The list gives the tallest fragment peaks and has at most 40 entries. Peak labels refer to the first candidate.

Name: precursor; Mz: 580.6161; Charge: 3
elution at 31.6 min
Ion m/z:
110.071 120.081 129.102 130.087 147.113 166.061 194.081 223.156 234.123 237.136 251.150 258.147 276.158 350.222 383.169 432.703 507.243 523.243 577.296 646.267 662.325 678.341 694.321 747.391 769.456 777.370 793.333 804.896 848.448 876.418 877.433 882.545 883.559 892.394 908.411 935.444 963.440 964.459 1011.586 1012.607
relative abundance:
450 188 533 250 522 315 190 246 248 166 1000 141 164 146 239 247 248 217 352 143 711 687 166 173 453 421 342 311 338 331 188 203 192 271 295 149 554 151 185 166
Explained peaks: 147.11 -> y1; 577.30 -> y6; 678.34 -> y7; 848.45 -> y9; 747.39 -> y14^2; 804.90 -> y15^2; 646.27 -> b5; 793.33 -> b6; 892.39 -> b7; 963.44 -> b8; 129.10 -> y1-H2O; 130.09 -> y1-NH3; 523.24 -> b9-NH3^2; 935.44 -> a8; 120.08 -> imm. F
Hits:
- MDENRFVAVTSSNAAK [0.99]
Modifications: none
Theoretical neutral mass: 1738.8308 Da
Precursor mass error: -2.5 ppm
Matched intensity: 41%

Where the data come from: Organisms in this study: Homo sapiens and Mus musculus. The study asks what sacsin, the protein lost in the neurodegenerative ataxia ARSACS, does in neurons. Endogenous sacsin was immunoprecipitated from SH-SY5Y cells differentiated into neurons, with SACS knockout cells as the negative control, to find its interactors. Label-free proteomics compared cerebella of 5-month-old Sacs knockout and wild-type mice (3 each, each injected twice). The protease here was trypsin. Tandem mass spectra were obtained by HCD.